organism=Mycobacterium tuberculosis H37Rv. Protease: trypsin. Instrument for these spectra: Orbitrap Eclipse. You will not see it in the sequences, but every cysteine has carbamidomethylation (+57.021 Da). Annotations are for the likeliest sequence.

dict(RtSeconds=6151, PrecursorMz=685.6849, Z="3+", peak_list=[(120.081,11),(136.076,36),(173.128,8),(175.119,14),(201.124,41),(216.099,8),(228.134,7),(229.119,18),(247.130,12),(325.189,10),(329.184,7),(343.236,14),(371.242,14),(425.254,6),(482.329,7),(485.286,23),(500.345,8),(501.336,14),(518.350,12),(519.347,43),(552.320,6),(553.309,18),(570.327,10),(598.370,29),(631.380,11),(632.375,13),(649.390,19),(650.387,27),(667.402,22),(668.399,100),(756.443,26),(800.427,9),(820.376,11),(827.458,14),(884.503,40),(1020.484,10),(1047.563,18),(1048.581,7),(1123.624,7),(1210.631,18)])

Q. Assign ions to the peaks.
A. 201.124 a2, 884.503 y9, 136.076 imm. Y, 598.370 y5, 756.443 y7, 485.286 y4, 1210.631 y11, 229.119 b2, 1047.563 y10, 175.119 y1, 371.242 y3, 325.189 internal-INP, 216.099 internal-GAS, 228.134 internal-IN

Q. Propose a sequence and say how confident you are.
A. DLSSLETVYYGASAINPVR - 0.99